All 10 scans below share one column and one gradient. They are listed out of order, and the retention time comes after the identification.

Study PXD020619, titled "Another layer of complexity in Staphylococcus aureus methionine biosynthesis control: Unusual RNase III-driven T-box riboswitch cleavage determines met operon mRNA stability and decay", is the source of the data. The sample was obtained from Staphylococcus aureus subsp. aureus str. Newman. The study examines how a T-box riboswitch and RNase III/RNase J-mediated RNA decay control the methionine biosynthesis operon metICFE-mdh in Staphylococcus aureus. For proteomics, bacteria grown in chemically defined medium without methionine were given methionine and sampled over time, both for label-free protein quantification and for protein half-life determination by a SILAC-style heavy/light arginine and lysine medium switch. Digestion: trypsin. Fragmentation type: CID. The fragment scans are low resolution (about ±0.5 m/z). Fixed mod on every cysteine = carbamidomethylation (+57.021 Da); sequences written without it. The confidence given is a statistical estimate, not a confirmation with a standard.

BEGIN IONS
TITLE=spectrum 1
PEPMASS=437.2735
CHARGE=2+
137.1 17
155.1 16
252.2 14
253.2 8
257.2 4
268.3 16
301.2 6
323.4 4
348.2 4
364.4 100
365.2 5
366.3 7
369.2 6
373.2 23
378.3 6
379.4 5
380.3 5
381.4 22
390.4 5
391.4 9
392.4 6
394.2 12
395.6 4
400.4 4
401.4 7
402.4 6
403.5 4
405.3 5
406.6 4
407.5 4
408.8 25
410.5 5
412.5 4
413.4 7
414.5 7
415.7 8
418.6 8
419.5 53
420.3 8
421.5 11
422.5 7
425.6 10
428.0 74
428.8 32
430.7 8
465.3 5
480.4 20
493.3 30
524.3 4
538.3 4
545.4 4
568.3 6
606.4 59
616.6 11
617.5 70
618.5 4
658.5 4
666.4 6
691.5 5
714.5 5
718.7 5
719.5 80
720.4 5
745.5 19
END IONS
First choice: GAQHVIIK[Label:13C(6)15N(2)] (secure, 99%)
Peak assignments: 719.5 b7, 428.0 parent-H2O++, 617.5 y5, 606.4 b6, 493.3 b5, 408.8 y7++, 373.2 y6++, 381.4 y3, 480.4 y4, 745.5 y6, 268.3 y2, 155.1 y1, 394.2 b4, 366.3 a4, 720.4 b7 isotope, 465.3 a5, 257.2 b3, 618.5 y5 isotope
Elution time: 18.9 minutes

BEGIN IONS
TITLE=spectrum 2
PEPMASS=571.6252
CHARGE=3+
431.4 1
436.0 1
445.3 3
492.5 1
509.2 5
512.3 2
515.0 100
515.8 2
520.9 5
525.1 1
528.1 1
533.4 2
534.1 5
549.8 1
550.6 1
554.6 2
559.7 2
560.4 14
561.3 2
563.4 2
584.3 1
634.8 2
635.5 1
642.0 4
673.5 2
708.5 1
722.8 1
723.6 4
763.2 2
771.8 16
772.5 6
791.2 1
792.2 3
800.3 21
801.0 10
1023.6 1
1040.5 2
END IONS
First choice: IGPYDK[Label:13C(6)15N(2)]DENIDFLR[Label:13C(6)15N(4)] (secure, 99%)
Peak assignments: 515.0 y12+++, 800.3 y13++, 771.8 y12++, 560.4 y4, 520.9 b9++, 534.1 y13+++, 642.0 y10++, 723.6 y11++, 445.3 y3, 673.5 y5, 561.3 y4 isotope
Elution time: 94.2 minutes

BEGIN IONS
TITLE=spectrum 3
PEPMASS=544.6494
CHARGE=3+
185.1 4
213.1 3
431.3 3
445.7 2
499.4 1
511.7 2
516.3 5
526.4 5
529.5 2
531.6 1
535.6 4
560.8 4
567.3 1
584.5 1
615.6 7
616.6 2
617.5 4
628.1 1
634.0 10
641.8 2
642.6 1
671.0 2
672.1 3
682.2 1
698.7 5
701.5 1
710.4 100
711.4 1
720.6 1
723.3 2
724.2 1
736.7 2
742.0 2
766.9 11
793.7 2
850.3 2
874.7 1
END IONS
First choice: VLGEITEDK[Label:13C(6)15N(2)]LEIVR[Label:13C(6)15N(4)] (secure, 99%)
Peak assignments: 710.4 y12++, 766.9 y13++, 526.4 y4, 617.5 y10++, 560.8 y9++, 213.1 b2
Elution time: 86.3 minutes

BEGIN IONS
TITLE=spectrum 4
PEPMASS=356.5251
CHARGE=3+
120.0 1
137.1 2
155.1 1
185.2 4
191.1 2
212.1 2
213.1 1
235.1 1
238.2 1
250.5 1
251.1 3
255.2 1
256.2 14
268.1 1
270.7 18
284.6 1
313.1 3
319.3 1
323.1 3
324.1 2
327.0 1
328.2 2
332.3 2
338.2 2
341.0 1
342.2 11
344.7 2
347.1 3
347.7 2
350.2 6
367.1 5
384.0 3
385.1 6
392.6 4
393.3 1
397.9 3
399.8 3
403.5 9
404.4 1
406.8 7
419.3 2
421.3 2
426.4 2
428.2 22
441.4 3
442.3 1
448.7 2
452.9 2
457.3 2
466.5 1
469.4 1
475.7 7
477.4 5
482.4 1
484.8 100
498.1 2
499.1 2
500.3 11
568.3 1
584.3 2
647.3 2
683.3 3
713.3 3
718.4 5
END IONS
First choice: VIHAFDETK[Label:13C(6)15N(2)] (secure, 99%)
Peak assignments: 484.8 y8++, 428.2 y7++, 256.2 y2, 342.2 b6++, 500.3 y4, 406.8 b7++, 385.1 y3, 350.2 b3, 718.4 y6, 185.2 a2, 683.3 b6, 647.3 y5, 421.3 b4
Elution time: 36.2 minutes

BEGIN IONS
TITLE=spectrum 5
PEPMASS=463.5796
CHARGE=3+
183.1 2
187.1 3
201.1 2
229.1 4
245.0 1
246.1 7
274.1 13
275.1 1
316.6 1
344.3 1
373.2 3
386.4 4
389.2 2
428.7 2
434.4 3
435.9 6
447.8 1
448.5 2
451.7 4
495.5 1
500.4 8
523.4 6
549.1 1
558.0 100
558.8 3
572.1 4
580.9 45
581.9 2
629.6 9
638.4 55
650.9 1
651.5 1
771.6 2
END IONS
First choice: IDDNGELHLLNK[Label:13C(6)15N(2)] (secure, 99%)
Peak assignments: 638.4 y11++, 580.9 y10++, 629.6 y11-H2O++, 523.4 y9++, 229.1 b2, 373.2 y6++, 428.7 y7-H2O++
Elution time: 69.8 minutes

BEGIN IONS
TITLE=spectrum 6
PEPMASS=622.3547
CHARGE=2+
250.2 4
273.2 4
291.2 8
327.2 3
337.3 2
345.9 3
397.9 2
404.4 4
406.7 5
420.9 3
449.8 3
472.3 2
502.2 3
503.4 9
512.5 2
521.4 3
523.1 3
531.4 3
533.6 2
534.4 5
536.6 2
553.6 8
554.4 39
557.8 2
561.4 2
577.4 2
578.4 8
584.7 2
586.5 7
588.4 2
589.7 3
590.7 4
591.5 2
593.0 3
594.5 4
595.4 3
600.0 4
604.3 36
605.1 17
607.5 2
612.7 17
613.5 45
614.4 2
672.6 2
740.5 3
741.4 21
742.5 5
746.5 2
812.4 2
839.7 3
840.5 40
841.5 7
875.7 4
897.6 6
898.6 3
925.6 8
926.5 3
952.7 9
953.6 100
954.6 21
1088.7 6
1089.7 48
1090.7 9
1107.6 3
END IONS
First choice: AMR[Label:13C(6)15N(4)]ENEVIK[Label:13C(6)15N(2)]K[Label:13C(6)15N(2)] (secure, 99%)
Peak assignments: 953.6 b8, 1089.7 b9, 613.5 parent-H2O++, 840.5 b7, 954.6 b8 isotope, 741.4 b6, 1090.7 b9 isotope, 503.4 y4, 291.2 y2, 925.6 a8, 841.5 b7 isotope, 742.5 b6 isotope, 875.7 y7, 404.4 y3, 521.4 y8++, 812.4 a7, 746.5 y6
Elution time: 18.1 minutes

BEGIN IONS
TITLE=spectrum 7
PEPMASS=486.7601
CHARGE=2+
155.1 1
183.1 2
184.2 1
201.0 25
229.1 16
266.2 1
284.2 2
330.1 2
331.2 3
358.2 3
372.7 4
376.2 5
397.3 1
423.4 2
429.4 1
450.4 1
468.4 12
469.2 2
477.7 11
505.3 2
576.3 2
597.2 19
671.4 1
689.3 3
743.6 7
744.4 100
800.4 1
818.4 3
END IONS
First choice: DLFEAIEK[Label:13C(6)15N(2)] (secure, 99%)
Peak assignments: 744.4 y6, 201.0 a2, 597.2 y5, 229.1 b2, 468.4 y4, 477.7 parent-H2O++, 376.2 b3, 372.7 y6++, 358.2 b3-H2O, 689.3 b6, 818.4 b7, 469.2 y4 isotope, 576.3 b5, 505.3 b4, 284.2 y2, 397.3 y3
Elution time: 102.6 minutes

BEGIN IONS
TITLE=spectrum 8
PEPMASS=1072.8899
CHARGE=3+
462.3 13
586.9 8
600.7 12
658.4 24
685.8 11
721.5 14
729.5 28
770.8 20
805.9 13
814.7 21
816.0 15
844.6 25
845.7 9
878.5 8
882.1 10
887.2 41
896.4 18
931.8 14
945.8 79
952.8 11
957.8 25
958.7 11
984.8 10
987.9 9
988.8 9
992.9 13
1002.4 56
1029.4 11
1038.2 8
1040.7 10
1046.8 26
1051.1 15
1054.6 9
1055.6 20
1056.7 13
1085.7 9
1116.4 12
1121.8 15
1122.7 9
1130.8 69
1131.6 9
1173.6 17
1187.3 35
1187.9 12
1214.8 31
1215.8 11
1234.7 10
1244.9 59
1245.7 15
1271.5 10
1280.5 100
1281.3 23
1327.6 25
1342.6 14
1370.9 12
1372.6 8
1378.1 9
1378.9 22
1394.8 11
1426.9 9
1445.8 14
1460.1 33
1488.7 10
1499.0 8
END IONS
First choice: GIFLTHGHEHAIGAVSYVLEQLDAPVYGSK[Label:13C(6)15N(2)] (secure, 99%)
Peak assignments: 1280.5 b24++, 945.8 b18++, 1130.8 b21++, 1244.9 b23++, 1002.4 b19++, 887.2 b17-H2O++, 1187.3 b22++, 1460.1 b27++, 1214.8 y11, 729.5 y7, 1327.6 y12, 957.8 y9, 844.6 y8, 658.4 y6, 814.7 b16++, 1121.8 b21-H2O++, 721.5 b14++, 462.3 y4, 1370.9 b13, 958.7 y9 isotope, 1215.8 y11 isotope, 952.8 y18++, 1271.5 b24-H2O++, 1488.7 b28++, 845.7 y8 isotope, 1085.7 y10, 1426.9 y13
Elution time: 123.1 minutes

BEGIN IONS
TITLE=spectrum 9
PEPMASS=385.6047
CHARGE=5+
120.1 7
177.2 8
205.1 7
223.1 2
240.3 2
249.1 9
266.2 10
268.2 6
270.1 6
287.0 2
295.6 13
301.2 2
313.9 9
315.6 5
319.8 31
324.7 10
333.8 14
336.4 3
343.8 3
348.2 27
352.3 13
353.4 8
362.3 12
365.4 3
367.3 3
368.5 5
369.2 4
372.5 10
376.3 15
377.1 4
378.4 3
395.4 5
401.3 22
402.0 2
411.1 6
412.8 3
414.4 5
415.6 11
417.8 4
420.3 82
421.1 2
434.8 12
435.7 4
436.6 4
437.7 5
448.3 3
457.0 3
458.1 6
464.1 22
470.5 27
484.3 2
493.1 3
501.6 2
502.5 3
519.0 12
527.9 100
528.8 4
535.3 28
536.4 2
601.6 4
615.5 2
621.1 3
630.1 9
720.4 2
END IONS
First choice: VR[Label:13C(6)15N(4)]PGDMGFDAVHLNLHK[Label:13C(6)15N(2)] (secure, 99%)
Peak assignments: 527.9 y9++, 420.3 b4, 535.3 b5, 470.5 y8++, 401.3 y10+++, 464.1 y12+++, 333.8 b6++, 352.3 y9+++, 362.3 b7++, 434.8 y7++, 266.2 b2, 249.1 b2-NH3, 630.1 y11++, 120.1 immonium F, 421.1 b4 isotope, 536.4 b5 isotope
Elution time: 73.3 minutes

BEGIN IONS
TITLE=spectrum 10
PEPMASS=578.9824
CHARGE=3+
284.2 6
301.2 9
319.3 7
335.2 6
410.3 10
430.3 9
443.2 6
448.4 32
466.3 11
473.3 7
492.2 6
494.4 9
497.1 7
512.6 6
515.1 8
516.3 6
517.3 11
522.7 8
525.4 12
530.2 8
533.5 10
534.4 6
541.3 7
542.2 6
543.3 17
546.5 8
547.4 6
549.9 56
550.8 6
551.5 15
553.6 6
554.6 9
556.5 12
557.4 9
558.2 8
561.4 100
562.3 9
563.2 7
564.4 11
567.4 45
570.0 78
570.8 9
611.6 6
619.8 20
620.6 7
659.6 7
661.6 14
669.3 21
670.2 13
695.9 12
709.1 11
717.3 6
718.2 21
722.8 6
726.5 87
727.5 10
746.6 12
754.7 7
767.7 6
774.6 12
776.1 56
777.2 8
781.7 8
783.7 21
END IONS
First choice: SPVNVNQSYSIK[Label:13C(6)15N(2)]PGTK[Label:13C(6)15N(2)] (secure, 99%)
Peak assignments: 726.5 y13++, 549.9 y15+++, 776.1 y14++, 669.3 y12++, 619.8 y11++, 746.6 y7, 410.3 y4, 546.5 y5, 659.6 y6, 284.2 b3
Elution time: 45.4 minutes